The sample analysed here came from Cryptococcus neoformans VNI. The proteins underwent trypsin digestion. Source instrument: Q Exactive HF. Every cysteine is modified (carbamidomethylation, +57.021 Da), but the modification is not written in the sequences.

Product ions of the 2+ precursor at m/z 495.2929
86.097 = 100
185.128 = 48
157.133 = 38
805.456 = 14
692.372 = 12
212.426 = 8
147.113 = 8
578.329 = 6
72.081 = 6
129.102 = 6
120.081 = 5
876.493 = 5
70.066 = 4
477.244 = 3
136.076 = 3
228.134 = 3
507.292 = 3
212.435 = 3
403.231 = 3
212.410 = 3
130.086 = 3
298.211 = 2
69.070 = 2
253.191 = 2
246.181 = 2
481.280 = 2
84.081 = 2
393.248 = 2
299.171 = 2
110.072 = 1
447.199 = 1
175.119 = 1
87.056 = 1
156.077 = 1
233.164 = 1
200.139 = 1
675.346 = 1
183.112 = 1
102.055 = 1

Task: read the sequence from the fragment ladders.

The precursor appears at m/z 495.2929 with charge 2+; its neutral mass is 988.571 Da.

y ions: C-terminus first, starting mass water plus a proton (19.018):
y1 147.113: +128.095 = K
y2 246.181: +99.068 = V
y3 393.248: +147.067 = F
y4 507.292: +114.044 = N
y5 578.329: +71.037 = A
y6 692.372: +114.043 = N
y7 805.456: +113.084 = L/I
y8 876.493: +71.037 = A
Step from the final y ion to the whole peptide (MH+): 113.09 = L/I

With a proton (1.007) as the starting point, the b ladder from the N-terminus reads:
b2 185.128: +184.121 = a gap that could be A + L/I
b3 298.211: +113.083 = L/I

Assigned peptide IALNANFVK, theoretical mass 988.571 Da. The masses do not tell L from I, so that choice is not read from the ladders.

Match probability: 99%
Annotation: 147.113 y1 | 246.181 y2 | 393.248 y3 | 507.292 y4 | 578.329 y5 | 692.372 y6 | 805.456 y7 | 403.231 y7^2+ | 876.493 y8 | 185.128 b2 | 298.211 b3 | 129.102 y1-H2O | 130.086 y1-NH3 | 675.346 y6-NH3 | 157.133 a2 | 200.139 int. LN-CO | 228.134 int. LN | 299.171 int. ALN | 447.199 int. NANF | 72.081 imm(V) | 84.081 imm(K-NH3) | 86.097 imm(L/I) | 87.056 imm(N) | 120.081 imm(F)